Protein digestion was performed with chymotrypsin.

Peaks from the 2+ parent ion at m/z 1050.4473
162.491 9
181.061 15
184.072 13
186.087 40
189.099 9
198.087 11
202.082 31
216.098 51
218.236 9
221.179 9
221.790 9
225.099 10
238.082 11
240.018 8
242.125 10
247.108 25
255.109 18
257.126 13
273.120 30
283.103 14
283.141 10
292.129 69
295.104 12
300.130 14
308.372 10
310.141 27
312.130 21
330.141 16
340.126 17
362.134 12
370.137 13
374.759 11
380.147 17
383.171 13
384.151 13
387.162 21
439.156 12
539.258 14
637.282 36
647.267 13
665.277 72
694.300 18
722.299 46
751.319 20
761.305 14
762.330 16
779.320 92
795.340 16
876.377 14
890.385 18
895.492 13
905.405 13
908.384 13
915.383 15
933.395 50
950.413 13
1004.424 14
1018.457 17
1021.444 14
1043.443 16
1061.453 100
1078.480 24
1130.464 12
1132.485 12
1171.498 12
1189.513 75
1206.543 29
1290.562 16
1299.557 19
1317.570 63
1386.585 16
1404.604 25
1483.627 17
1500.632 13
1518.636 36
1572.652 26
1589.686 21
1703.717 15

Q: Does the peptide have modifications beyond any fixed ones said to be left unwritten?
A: No, nothing to report.

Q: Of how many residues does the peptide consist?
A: 23 residues.

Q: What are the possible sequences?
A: GGGQGGGGHGGPGQQQSNANSQY
Estimated confidence: 99%

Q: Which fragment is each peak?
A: b14 = 1061.453, b11 = 779.320, b15 = 1189.513, b9 = 665.277, y2-18 = 292.129, b16 = 1317.570, QS internal = 216.098, b13 = 933.395, b10 = 722.299, GQ internal = 186.087, a9 = 637.282, b18 = 1518.636, SN internal = 202.082, SNA internal = 273.120, y2 = 310.141, b17 = 1404.604, SNAN internal = 387.162, b19 = 1589.686, QSN-18 internal = 312.130, b18-17^2 = 751.319, b16-18 = 1299.557, a10 = 694.300, SNA-18 internal = 255.109, y3-17 = 380.147, b5-17 = 340.126, b19^2 = 795.340, b14-18 = 1043.443, b17-18 = 1386.585, QSN internal = 330.141, b20 = 1703.717, b13-18 = 915.383, y9-18 = 1021.444, b4-17 = 283.103, b4 = 300.130, b11-18 = 761.305, PGQQQ internal = 539.258, b12 = 876.377, a13 = 905.405, b18-18 = 1500.632, QQ internal = 257.126, SN-18 internal = 184.072, b9-18 = 647.267, b15-18 = 1171.498, QS-18 internal = 198.087, PGQ internal = 283.141

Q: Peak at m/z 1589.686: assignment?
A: The m/z 1589.686 peak is b19, meaning the first 19 residues (GGGQGGGGHGGPGQQQSNA), charge 1+.

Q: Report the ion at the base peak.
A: The peak at m/z 1061.453 is assigned to b14, which represents the first 14 residues (GGGQGGGGHGGPGQ), charge 1+.

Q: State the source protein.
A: Cytotoxic granule-associated RNA binding protein tiar-1 (tiar-1, Q95QV8), residues 349 to 371.